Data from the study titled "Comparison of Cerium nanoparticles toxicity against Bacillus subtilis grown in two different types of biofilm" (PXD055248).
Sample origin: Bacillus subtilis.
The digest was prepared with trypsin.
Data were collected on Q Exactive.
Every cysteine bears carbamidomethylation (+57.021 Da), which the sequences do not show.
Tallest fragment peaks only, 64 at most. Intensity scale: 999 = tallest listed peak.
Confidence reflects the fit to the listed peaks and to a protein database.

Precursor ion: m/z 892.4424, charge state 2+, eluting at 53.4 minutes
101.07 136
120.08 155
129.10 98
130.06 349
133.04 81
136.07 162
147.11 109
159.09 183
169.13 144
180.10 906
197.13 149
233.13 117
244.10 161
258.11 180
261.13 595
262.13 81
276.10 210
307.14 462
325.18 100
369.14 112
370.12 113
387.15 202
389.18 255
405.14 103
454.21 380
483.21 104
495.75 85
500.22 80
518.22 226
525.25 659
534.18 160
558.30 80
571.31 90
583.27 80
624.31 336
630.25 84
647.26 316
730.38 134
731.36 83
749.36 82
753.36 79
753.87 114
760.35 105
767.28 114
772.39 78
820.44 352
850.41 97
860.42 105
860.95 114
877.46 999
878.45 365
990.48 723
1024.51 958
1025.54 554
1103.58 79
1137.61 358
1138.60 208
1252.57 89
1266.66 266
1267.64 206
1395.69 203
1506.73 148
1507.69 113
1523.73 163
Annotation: y1 147.11 | y2 307.14 | y3 454.21 | y4 525.25 | y5 624.31 | y7 820.44 | y8 877.46 | y9 1024.51 | y10 1137.61 | y11 1266.66 | y12 1395.69 | y13 1523.73 | b2 261.13 | b3 389.18 | b4 518.22 | b5 647.26 | b6 760.35 | y1-H2O 129.10 | y8-NH3 860.42 | y13-NH3 1506.73 | y13-H2O++ 753.36 | y13-NH3++ 753.87 | b2-CH4SO 197.13 | b3-CH4SO 325.18 | b4-H2O 500.22 | b5-CH4SO 583.27 | b5-NH3 630.25 | a2 233.13 | int. M(+15.99)Q 276.10 | int. M(+15.99)QE 405.14 | int. M(+15.99)QEE 534.18 | imm. Q 101.07 | imm. F 120.08 | imm. C(cam) 133.04
ID: LM(+15.99)QEEIFGPVVAFCK 0.99
Modifications: oxidation on M2 | Molecular formula: C81H126N18O23S2 | Theoretical neutral mass: 1782.8685 Da | Precursor mass error: +1.0 ppm | Explained intensity: 59% | Backbone bonds with an ion: 12 of 14 | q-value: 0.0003 | Neutral mass: 1782.870 Da